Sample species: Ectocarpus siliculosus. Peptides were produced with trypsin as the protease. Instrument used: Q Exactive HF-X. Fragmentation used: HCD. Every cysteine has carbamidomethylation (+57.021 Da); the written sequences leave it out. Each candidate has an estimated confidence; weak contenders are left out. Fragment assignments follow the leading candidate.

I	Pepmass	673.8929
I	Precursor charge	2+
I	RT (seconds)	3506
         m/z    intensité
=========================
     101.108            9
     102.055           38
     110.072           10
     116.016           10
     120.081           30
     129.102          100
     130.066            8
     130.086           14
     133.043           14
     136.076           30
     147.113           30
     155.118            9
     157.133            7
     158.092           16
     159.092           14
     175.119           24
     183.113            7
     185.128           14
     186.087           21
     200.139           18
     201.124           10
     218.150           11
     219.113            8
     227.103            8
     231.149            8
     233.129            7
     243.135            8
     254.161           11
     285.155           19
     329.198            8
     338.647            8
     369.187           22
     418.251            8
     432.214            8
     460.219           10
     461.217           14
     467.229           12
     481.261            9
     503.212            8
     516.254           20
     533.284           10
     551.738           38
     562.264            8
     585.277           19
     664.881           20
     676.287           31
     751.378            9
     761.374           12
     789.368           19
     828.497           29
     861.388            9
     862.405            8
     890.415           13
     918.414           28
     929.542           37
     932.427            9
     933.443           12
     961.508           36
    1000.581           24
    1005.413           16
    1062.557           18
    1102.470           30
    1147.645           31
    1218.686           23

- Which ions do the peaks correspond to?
  175.12 [y1+] | 828.50 [y8+] | 929.54 [y9+] | 1000.58 [y10+] | 1147.65 [y11+] | 1218.69 [y12+] | 200.14 [b2+] | 158.09 [y1-NH3+] | 183.11 [b2-NH3+] | 329.20 [b3-H2O+] | 101.11 [a1+] | 102.06 [Imm-E] | 120.08 [Imm-F]

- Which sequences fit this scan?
  KAFATGVAALLER
Match confidence: 0.99
Another precursor seems to contribute: NAVTPLAEFQTR [z=2] - 186.09 [b2+] | 285.16 [b3+] | 751.38 [y6+] | 961.51 [y8+] | 1062.56 [y9+]